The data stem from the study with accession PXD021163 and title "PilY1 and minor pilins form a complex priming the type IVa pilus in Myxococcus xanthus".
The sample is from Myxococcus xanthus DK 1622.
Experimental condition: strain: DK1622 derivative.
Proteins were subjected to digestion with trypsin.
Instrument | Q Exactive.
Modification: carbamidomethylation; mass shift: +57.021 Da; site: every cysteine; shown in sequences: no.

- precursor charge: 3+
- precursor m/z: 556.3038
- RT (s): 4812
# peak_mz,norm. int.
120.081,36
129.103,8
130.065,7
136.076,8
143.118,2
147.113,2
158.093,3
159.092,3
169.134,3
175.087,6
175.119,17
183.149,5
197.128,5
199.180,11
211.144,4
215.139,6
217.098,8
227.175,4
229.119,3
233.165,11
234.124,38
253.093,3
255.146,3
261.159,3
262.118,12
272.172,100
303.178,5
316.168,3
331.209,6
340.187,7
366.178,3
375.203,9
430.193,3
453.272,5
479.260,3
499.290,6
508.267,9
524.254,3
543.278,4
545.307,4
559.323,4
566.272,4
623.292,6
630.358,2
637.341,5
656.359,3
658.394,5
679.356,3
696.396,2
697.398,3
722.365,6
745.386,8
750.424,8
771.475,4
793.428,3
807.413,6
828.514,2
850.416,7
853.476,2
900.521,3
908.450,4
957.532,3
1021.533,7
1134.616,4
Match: NFILDTNVLLHDPR [99%]
Theoretical neutral mass: 1665.8839 Da
Precursor error: +3.4 ppm
Intensity explained: 57%
Source protein: PhoH family protein (MXAN_3188, Q1D7I4)
Position in protein: 4-17
Peak identities: 272.172 is y2+; 234.124 is a2+; 120.081 is imm F; 175.119 is y1+; 262.118 is b2+; 199.180 is int(IL-CO); 233.165 is int(FI-CO); 375.203 is b3+; 750.424 is y6+; 637.341 is y5+; 227.175 is int(IL); 255.146 is y2-NH3+; 253.093 is int(HD); 261.159 is int(FI); 430.193 is int(DTNV); 524.254 is y4+; 479.260 is int(LLHD); 366.178 is int(LHD); 158.093 is y1-NH3+; 229.119 is int(LD)
Probable co-eluting peptide: RDFFIAGLNALDGVR, 3+, precursor 555.30. Ions: 331.209 is y3+; 559.323 is y5+; 566.272 is b4+; 630.358 is y6+; 679.356 is b5+; 807.413 is b7+